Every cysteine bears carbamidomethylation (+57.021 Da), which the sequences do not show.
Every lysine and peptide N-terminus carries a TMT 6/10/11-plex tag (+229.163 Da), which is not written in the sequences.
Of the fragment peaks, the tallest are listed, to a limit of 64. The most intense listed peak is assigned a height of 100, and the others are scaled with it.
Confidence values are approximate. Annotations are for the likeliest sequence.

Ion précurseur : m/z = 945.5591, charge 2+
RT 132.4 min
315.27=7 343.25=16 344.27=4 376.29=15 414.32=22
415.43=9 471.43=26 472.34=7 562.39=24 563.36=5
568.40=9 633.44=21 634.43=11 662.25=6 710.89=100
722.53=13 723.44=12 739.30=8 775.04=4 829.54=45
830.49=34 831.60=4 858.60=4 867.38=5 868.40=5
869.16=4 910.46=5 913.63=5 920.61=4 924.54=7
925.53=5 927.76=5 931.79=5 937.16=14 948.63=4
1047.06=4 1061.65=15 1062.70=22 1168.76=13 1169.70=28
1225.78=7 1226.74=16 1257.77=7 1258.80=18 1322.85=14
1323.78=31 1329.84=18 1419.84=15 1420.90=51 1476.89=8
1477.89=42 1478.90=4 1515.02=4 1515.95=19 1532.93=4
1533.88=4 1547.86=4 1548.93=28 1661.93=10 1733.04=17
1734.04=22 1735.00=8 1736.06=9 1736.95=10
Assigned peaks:
m/z 376.29: y1 +K
m/z 562.39: y3 +GE
m/z 633.44: y4 +A
m/z 829.54: y6 +PV
m/z 1168.76: y9 +PEL
m/z 1225.78: y10 +G
m/z 1322.85: y11 +P
m/z 1419.84: y12 +P
m/z 710.89: y12(2+)
m/z 1476.89: y13 +G
m/z 739.30: y13(2+)
m/z 1547.86: y14 +A
m/z 343.25: b1 +L
m/z 414.32: b2 +A
m/z 471.43: b3 +G
m/z 568.40: b4 +P
m/z 722.53: b6 +PG
m/z 948.63: b8 +PE
m/z 1061.65: b9 +L
m/z 1257.77: b11 +PV
m/z 1515.02: b14 +AGE
m/z 924.54: y7-18
m/z 315.27: a1
m/z 920.61: a8
m/z 472.34: b3 iso1
m/z 563.36: y3 iso1
m/z 634.43: y4 iso1
Best candidate: LAGPPGPELPVAGEK
Reliability: very high
Modified residues: only the fixed ones
Calculated mass: 1889.1028 Da
Explained intensity: 47%
Bond coverage: 11 of 14
Protein match: FYVE and coiled-coil domain-containing protein 1 (FYCO1, Q9BQS8)
Organism: Homo sapiens
Neutral mass: 1889.104 Da
Order not shown by the fragments: P7-E8, P10-V11, G13-E14

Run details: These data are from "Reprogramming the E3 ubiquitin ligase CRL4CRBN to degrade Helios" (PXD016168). Sample species: Homo sapiens. Peptides were generated by digestion with trypsin. Instrument and fragmentation method: Orbitrap Fusion Lumos, CID. Fragments were measured at unit resolution, so match them within 0.5 m/z.